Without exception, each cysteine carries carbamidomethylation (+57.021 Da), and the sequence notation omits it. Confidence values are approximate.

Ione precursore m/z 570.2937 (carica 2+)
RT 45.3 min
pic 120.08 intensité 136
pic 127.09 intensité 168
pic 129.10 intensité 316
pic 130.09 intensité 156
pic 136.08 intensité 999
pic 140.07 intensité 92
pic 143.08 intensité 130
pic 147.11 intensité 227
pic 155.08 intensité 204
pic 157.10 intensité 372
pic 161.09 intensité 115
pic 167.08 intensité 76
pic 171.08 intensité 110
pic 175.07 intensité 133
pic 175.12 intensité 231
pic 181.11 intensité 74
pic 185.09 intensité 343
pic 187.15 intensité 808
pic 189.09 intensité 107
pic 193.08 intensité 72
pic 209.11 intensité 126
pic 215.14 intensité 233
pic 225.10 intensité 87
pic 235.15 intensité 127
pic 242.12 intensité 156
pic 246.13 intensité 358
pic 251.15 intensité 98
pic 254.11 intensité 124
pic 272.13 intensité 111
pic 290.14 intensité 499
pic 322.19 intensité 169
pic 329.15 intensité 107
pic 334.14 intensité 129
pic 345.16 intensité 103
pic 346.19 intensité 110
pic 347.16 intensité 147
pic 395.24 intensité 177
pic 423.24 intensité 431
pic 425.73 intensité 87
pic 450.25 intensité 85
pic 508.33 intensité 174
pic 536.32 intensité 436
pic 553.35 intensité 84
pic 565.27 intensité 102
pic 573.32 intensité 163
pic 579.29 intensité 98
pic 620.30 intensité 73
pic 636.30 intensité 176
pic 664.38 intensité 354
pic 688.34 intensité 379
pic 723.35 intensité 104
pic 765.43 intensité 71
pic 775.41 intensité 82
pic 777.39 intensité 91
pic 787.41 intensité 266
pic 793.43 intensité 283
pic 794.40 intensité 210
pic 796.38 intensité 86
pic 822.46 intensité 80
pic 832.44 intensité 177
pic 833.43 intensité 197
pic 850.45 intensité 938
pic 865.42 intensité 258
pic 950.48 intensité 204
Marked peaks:
193.08	y2 +SS
290.14	y3 +P
347.16	y4 +G
215.14	b2 +TL
423.24	b4 +AH
536.32	b5 +L
664.38	b6 +Q
793.43	b7 +E
850.45	b8 +G
425.73	b8++
175.07	y2-H2O
272.13	y3-H2O
329.15	y4-H2O
775.41	b7-H2O
832.44	b8-H2O
833.43	b8-NH3
187.15	a2
395.24	a4
508.33	a5
765.43	a7
822.46	a8
242.12	int GPS
322.19	int LAH
450.25	int AHLQ
Sequence: TLAHLQEGPSS (confident)
Calculated monoisotopic mass: 1138.5619 Da | Intensity explained: 45%

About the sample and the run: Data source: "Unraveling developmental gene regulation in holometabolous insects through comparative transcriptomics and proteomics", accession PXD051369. This sample is of Bombyx mori origin. Cryo-milled whole animals lysed in LDS/DTT, short NuPAGE gel run, in-gel trypsin digestion, C18 StageTips; 50 cm C18 nanoLC, Orbitrap Exploris 480, positive mode, top-20 DDA; MaxQuant LFQ. The sample: material: whole animal; time: egg, freshly laid (white); stage: egg. The digestion used trypsin. Acquired on Orbitrap Exploris 480 with HCD.